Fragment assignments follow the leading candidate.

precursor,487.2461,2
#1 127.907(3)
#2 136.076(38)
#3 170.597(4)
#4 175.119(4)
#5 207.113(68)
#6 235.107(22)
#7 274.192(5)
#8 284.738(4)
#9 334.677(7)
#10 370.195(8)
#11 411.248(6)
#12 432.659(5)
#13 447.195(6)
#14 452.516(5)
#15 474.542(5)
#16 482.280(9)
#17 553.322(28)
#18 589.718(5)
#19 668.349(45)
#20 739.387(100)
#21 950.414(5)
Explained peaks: y1 175.119, y2 274.192, y3 411.248, y4 482.280, y5 553.322, y6 668.349, y6^2 334.677, y7 739.387, y7^2 370.195, b2 235.107, a2 207.113, imm(Y) 136.076
Hits: {"AYADAAHVR": 0.99}
Molecular formula: C42H64N14O13
Precursor mass error: -0.1 ppm
Backbone bonds with an ion: 7 of 8
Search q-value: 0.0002
Protein: Probable malonyl-CoA-acyl carrier protein transacylase, mitochondrial (LOC113500975, A0A7E5WAP3)
Residues: 324-332
Observed mass: 972.478 Da
Order not shown by the fragments: A1-Y2

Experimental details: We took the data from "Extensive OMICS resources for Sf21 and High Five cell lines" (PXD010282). Species listed for the study: Spodoptera frugiperda and Trichoplusia ni. Protein cleavage by trypsin. Where isotope peaks gave a fragment's charge, it was converted to its singly charged m/z.